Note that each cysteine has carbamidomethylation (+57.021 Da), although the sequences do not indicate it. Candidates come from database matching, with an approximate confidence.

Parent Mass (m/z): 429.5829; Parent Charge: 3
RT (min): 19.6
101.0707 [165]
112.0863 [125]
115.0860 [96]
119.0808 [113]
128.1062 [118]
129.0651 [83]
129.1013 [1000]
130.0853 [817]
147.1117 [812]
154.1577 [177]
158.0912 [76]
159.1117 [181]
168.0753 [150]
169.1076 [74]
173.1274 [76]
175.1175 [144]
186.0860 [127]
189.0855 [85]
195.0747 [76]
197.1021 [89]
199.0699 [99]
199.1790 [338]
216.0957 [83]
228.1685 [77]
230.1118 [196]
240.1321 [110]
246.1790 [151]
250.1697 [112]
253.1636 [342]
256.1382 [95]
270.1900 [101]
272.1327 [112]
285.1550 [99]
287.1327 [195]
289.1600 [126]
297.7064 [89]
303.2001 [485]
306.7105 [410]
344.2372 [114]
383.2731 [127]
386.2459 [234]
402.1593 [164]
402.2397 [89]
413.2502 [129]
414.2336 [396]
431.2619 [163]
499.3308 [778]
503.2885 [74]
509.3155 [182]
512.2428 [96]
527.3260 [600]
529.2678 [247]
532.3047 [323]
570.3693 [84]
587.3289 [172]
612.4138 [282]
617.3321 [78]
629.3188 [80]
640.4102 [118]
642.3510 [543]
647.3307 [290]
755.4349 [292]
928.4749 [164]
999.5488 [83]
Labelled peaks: {"147.1117": "y1 +K", "246.1790": "y2 +V", "303.2001": "y3 +G", "431.2619": "y4 +Q", "532.3047": "y5 +T", "647.3307": "y6 +D", "587.3289": "y11++", "383.2731": "b3 +IIR", "527.3260": "b5 +GS", "640.4102": "b6 +L", "755.4349": "b7 +D", "129.1013": "y1-H2O", "130.0853": "y1-NH3", "228.1685": "y2-H2O", "413.2502": "y4-H2O", "414.2336": "y4-NH3", "629.3188": "y6-H2O", "509.3155": "b5-H2O", "199.1790": "a2", "499.3308": "a5", "612.4138": "a6", "285.1550": "int. QGV", "287.1327": "int. TQG", "402.1593": "int. DTQG", "101.0707": "immonium Q", "112.0863": "immonium R-NH3"}
Leading candidate: IIRGSLDTQGVK
Conf.: confident
Calculated mass: 1285.7354 Da
Intensity explained: 61%
Bonds covered: 9 of 11
From protein: Small ribosomal subunit protein uS12 (rpsL, P0A4A3)
Position in protein: 97-108
Protein's organism: Streptomyces coelicolor
Neutral mass: 1285.727 Da

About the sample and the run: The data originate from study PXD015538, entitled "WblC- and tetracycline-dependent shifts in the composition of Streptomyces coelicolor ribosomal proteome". Origin (species): Streptomyces coelicolor A3(2). Sample details: strain: A3(2); material: 70S ribosome fraction; genotype: wblC deletion mutant; treatment: tetracycline; dose: 0.25 µg/ml; time: 2 h. Digestion: trypsin. MS2 spectra: HCD, acquired on Q Exactive.